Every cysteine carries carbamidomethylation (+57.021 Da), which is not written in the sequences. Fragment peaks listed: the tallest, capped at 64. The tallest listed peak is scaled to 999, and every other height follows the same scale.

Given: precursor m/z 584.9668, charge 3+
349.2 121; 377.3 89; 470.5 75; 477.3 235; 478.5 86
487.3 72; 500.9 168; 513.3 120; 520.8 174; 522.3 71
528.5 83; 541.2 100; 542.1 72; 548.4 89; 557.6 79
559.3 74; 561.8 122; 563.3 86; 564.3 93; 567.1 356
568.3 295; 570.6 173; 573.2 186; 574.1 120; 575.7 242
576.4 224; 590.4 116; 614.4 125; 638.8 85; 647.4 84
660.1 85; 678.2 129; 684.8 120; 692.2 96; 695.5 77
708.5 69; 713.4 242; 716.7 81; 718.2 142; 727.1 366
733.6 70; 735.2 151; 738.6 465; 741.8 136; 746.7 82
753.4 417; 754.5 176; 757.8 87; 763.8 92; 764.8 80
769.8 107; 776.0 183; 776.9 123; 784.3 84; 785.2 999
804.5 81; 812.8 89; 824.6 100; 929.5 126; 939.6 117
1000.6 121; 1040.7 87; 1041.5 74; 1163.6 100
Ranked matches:
1) ALVDSGAVTDAYIQAMK | 99%
Formula: C76H125N19O26S
Calculated monoisotopic mass: 1751.8764 Da
Precursor mass error: +1.2 ppm
Cleavages seen: 11 of 16
Protein match: Mannitol-specific phosphotransferase enzyme IIA component (mtlF, P0A0D7)
Residues: 29-45
Observed mass: 1751.879 Da
Peak annotations: 349.2 y3; 377.3 y6²⁺; 470.5 y8²⁺; 477.3 y4; 478.5 y4+i; 500.9 b11²⁺; 520.8 y9²⁺; 570.6 y10²⁺; 590.4 y5; 614.4 b7; 638.8 b13²⁺; 678.2 y13²⁺; 695.5 b8-H2O; 713.4 b8; 738.6 b15²⁺; 753.4 y6; 754.5 y6+i; 785.2 y15²⁺; 824.6 y7; 929.5 b10; 939.6 y8; 1000.6 b11; 1163.6 b12

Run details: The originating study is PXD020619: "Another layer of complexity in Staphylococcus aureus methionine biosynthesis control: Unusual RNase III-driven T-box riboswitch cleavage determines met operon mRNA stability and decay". Derived from Staphylococcus aureus subsp. aureus str. Newman. The digestion used trypsin. The fragments were produced by CID. MS2 resolution: low (0.5 m/z tolerance).